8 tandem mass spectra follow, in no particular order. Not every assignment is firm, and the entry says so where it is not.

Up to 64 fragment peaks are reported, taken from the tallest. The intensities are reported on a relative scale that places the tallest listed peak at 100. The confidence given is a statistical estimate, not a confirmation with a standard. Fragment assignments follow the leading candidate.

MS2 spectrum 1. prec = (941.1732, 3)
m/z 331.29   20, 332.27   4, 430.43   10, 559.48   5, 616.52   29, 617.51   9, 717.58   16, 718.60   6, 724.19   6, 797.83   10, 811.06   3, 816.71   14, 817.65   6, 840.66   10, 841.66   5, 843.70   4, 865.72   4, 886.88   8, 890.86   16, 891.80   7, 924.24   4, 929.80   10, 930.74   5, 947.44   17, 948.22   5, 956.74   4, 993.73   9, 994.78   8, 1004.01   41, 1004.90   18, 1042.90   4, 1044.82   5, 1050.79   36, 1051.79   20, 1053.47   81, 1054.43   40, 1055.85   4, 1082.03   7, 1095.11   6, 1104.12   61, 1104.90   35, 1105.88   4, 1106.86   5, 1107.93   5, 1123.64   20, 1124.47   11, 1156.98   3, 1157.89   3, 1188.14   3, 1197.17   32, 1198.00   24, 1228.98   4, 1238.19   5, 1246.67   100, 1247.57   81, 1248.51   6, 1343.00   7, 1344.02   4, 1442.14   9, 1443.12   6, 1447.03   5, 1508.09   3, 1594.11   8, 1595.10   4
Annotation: 1053.47 b20^2, 1004.01 b19^2, 1050.79 b11, 616.52 y6, 1051.79 b11+i, 331.29 y3, 947.44 b18^2, 890.86 b17^2, 717.58 y7, 816.71 y8, 929.80 y9, 797.83 b16^2, 840.66 b9, 430.43 y4, 617.51 y6+i, 886.88 y16^2, 1594.11 b16, 724.19 b15^2, 718.60 y7+i, 817.65 y8+i, 930.74 y9+i, 559.48 y5, 841.66 b9+i, 1447.03 b15, 1595.10 b16+i, 1042.90 y10, 1228.98 y11
Interpretation: LPAAVSDGEPIPEGLFWLLVTGEVPSK
Assignment confidence: good, 90%
Modifications: none; Backbone bonds with an ion: 12 of 26

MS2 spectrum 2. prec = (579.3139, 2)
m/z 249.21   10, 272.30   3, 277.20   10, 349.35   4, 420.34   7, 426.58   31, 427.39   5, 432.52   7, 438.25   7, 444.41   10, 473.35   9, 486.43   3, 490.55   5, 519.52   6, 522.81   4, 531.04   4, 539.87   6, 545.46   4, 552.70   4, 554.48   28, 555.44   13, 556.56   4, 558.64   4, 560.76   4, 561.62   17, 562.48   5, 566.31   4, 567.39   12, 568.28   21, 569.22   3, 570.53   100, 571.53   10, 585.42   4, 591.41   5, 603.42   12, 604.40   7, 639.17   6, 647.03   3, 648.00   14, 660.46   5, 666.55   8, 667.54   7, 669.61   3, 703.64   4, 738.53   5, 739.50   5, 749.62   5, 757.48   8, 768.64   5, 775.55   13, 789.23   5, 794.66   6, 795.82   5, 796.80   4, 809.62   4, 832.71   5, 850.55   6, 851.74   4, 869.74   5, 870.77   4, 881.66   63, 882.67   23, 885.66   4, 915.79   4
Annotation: 570.53 precursor-H2O^2, 881.66 y8, 882.67 y8+i, 249.21 a2, 277.20 b2, 666.55 y6, 420.34 y4, 519.52 y5, 794.66 y7, 738.53 b6, 809.62 b7, 349.35 y3
Interpretation: LYSQFVATTK
Assignment confidence: firm, 99%
Modifications: none; Backbone bonds with an ion: 6 of 9; Protein's organism: Selaginella moellendorffii

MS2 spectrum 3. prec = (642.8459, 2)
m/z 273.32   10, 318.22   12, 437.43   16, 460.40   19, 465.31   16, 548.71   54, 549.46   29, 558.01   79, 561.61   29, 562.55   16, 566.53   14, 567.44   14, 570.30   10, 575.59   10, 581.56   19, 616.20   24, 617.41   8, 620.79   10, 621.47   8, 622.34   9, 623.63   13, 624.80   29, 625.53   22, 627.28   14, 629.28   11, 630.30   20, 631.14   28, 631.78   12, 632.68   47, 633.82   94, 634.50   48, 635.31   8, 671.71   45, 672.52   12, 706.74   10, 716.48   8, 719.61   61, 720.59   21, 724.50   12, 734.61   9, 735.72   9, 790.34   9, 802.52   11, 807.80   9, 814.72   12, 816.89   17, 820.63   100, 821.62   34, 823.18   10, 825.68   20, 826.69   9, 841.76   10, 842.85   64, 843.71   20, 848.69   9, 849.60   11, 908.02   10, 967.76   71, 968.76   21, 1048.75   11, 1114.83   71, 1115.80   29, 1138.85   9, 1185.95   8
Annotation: 820.63 y8, 633.82 precursor-H2O^2, 558.01 y10^2, 1114.83 y10, 967.76 y9, 719.61 y7, 632.68 y6, 821.62 y8+i, 1115.80 y10+i, 561.61 y5, 625.53 a6, 968.76 y9+i, 720.59 y7+i, 825.68 b8, 460.40 y4, 437.43 a4, 566.53 b5, 724.50 b7, 826.69 b8+i, 1138.85 b11, 1185.95 y11
Interpretation: VAFFTSATALEK
Assignment confidence: firm, 99%
Modifications: none; Backbone bonds with an ion: 9 of 11

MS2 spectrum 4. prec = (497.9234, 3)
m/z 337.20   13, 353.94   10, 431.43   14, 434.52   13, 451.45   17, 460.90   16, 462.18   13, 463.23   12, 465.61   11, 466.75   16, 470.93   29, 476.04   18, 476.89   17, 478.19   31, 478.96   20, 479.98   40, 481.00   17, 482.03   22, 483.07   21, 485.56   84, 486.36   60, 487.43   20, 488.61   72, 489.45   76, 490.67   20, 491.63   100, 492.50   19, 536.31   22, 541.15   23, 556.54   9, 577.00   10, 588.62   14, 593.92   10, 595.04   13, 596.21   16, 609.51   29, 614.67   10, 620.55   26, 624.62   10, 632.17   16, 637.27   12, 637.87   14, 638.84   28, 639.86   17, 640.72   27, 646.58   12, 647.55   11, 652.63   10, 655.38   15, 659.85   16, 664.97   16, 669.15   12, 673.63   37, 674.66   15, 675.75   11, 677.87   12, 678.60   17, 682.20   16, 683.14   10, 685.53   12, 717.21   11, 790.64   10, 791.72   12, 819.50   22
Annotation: 673.63 b13^2 or y6, 470.93 y9^2, 609.51 b6, 620.55 y12^2, 819.50 b8, 536.31 y5, 353.94 b7^2, 577.00 y11^2
Interpretation: HDSLVGPLHSSQSK
Assignment confidence: good, 95%
Modifications: none; Backbone bonds with an ion: 7 of 13; Protein's organism: Selaginella moellendorffii

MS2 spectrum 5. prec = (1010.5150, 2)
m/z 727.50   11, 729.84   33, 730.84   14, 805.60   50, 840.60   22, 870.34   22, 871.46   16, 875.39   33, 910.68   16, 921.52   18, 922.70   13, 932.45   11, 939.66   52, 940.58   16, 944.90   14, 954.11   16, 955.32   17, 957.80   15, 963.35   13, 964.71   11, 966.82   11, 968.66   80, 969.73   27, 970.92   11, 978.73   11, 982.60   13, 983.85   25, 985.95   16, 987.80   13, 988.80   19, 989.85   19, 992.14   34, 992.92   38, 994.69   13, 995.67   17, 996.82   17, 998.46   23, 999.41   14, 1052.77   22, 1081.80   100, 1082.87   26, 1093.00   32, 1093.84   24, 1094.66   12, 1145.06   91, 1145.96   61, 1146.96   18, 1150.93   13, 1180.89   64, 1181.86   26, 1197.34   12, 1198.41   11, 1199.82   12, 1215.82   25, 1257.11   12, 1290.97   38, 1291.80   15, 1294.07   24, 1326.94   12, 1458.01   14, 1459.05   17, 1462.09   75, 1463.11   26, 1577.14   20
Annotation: 1081.80 y11, 968.66 y10, 1462.09 y15, 1180.89 y12, 939.66 b9, 805.60 y9, 969.73 y10+i, 1181.86 y12+i, 1082.87 y11+i, 1463.11 y15+i, 1215.82 b11, 840.60 b8, 1052.77 b10, 1577.14 y16, 954.11 y19^2, 910.68 y18^2, 940.58 b9+i, 727.50 b7
Interpretation: ISQDDPALVLYSAGTTGPSK
Assignment confidence: good, 90%
Modifications: none; Backbone bonds with an ion: 9 of 19; Protein's organism: Selaginella moellendorffii

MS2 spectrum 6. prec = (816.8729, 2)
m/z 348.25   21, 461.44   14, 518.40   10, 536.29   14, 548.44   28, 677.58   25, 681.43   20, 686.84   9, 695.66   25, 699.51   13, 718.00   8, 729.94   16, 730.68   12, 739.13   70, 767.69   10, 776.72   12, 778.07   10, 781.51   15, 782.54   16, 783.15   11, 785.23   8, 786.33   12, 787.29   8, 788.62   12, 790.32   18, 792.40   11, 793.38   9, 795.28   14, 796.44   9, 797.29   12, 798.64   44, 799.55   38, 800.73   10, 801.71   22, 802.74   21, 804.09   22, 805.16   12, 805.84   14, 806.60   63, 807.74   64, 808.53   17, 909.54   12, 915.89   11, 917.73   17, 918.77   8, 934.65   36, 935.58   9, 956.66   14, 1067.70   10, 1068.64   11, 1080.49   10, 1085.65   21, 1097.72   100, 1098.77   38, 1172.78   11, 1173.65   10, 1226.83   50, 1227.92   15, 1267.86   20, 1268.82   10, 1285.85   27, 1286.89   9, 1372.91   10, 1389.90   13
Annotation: 1097.72 y9, 739.13 y12^2, 807.74 precursor-H2O^2, 806.60 y7, 1226.83 y10, 1098.77 y9+i, 934.65 y8, 548.44 y5, 1285.85 b11, 695.66 y11^2, 677.58 y6, 348.25 y3, 1085.65 b9, 681.43 b6-H2O, 1227.92 y10+i, 461.44 y4, 536.29 b5, 956.66 b8, 699.51 b6, 1389.90 y11, 788.62 y13^2 or y7-H2O, 1172.78 b10, 1068.64 b9-NH3, 1173.65 b10+i, 518.40 b5-H2O, 1067.70 b9-H2O, 1286.89 b11+i, 935.58 y8+i
Interpretation: GVSYEYQEESLSNK
Assignment confidence: firm, 99%
Modifications: none; Backbone bonds with an ion: 10 of 13; Protein's organism: Selaginella moellendorffii

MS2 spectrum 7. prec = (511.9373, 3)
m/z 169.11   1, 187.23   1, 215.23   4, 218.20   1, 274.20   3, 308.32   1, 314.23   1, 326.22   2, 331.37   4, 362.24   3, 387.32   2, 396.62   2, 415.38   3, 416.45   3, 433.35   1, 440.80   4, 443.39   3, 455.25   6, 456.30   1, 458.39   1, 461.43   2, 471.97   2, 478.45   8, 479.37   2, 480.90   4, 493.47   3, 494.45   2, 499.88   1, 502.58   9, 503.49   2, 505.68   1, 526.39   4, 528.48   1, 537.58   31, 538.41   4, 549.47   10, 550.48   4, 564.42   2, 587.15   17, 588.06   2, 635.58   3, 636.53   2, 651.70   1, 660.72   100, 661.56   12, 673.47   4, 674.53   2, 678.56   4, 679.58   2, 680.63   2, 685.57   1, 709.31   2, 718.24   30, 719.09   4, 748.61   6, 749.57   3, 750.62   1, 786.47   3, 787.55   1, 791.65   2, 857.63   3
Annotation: 660.72 y11^2, 537.58 y9^2, 718.24 y12^2, 587.15 y10^2, 480.90 y8^2, 215.23 b2, 416.45 y7^2, 786.47 b7-H2O, 362.24 b3, 461.43 b4, 787.55 b7-H2O+i
Interpretation: VDFVLETHVEAFK
Assignment confidence: firm, 99%
Modifications: none; Backbone bonds with an ion: 6 of 12

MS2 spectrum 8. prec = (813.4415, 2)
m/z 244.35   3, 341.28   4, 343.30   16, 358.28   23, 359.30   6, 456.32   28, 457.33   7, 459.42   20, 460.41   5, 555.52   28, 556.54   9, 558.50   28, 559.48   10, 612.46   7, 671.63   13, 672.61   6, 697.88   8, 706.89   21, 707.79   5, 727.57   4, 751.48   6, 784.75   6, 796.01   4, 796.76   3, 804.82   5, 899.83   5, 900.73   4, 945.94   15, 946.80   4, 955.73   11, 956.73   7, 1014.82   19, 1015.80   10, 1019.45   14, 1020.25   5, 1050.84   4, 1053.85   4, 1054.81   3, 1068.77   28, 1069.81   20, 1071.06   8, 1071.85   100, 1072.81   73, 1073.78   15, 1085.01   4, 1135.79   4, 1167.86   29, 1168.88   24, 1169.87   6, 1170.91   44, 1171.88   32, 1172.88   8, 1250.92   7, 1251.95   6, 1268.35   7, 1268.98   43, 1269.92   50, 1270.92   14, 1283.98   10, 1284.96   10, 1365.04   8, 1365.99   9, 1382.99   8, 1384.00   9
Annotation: 1071.85 y10, 1072.81 y10+i, 1170.91 y11, 1268.98 b12, 1171.88 y11+i, 1167.86 b11, 1068.77 b10, 558.50 y5, 456.32 b4, 555.52 b5, 1168.88 b11+i, 358.28 y3, 706.89 y13^2, 459.42 y4, 1069.81 b10+i, 1014.82 y9, 343.30 b3, 671.63 y6, 955.73 b9, 1015.80 y9+i, 1284.96 y12+i, 1283.98 y12, 559.48 y5+i, 1365.99 b13-NH3, 556.54 b5+i, 1384.00 b13+i, 1382.99 b13, 1365.04 b13-H2O, 956.73 b9+i, 1250.92 b12-H2O, 457.33 b4+i, 612.46 b6, 672.61 y6+i, 359.30 y3+i, 784.75 y7, 460.41 y4+i, 899.83 y8, 804.82 precursor-H2O^2, 341.28 y3-NH3, 727.57 b7, 1050.84 b10-H2O, 1053.85 y10-H2O, 244.35 y2
Interpretation: DVQIVGDDLLVTNPK
Assignment confidence: tentative, 50%
Lower-ranked matches: DVQLVGDDLLVTNPK (tentative, 50%)

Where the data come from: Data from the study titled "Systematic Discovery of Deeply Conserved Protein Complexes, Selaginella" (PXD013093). Sample species: Selaginella moellendorffii. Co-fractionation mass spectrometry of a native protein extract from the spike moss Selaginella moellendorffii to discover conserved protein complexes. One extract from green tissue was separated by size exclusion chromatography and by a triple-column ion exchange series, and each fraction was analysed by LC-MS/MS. Digestion enzyme: trypsin. MS used: Orbitrap Fusion Lumos. Fragment masses are of low resolution, good to about 0.5 m/z.